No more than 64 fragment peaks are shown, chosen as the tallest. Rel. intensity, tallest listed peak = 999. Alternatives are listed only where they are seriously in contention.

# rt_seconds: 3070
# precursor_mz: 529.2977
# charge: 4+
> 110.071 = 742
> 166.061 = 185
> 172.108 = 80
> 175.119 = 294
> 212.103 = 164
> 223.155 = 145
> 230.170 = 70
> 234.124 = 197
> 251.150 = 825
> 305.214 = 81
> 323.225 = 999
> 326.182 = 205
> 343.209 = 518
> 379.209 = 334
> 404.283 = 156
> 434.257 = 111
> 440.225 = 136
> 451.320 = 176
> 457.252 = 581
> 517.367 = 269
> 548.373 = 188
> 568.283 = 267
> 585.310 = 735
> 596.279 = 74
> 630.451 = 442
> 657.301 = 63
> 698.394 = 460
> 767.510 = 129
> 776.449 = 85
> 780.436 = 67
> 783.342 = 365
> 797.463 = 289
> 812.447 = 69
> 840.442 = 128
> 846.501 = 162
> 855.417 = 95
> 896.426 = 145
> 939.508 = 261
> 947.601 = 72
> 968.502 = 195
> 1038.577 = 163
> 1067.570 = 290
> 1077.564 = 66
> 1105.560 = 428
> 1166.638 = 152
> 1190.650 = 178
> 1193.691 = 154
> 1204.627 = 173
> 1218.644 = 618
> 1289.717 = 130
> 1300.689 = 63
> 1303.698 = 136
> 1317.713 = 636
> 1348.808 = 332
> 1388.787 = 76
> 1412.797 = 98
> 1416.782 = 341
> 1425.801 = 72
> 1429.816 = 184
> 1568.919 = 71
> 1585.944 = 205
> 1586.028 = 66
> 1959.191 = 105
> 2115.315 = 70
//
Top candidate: (+304.21)-LHQYDGSIVVIQNPAR
How sure: 99%
Modified residues: a TMTpro tag on the N-terminus
Chemical formula: C88[13C]7H153N25[15N]2O27
Monoisotopic mass: 2113.1605 Da
Precursor mass error: +0.6 ppm
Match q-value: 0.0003
Source protein: Cell adhesion molecule 4 (Cadm4, Q1WIM1)
Stretches of unproven order: L1-S7, P14-A15
Interpreted peaks: Imm-H 110.07 | y5 585.31 | b9 1317.71 | b8 1218.64 | y4 457.25 | y3 343.21 | y6 698.39 | b7 1105.56 | b10 1416.78 | y1 175.12 | y7 797.46 | y5-NH3 568.28 | y3-NH3 326.18 | a8 1190.65 | internal NP 212.10 | y4-NH3 440.23 | a9 1289.72 | whole tag 305.21 | y3²⁺ 172.11 | a10 1388.79 | y7-NH3 780.44 | a7 1077.56 | b9-NH3 1300.69

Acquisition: Organism of origin: Rattus norvegicus. Conditions of this sample: material: hippocampus; time: young adult (8 weeks old at start); tmt mix: ethanol gavage and water gavage rats; fraction: 5. Protease for the digest: trypsin. Instrument for these spectra: Q Exactive HF.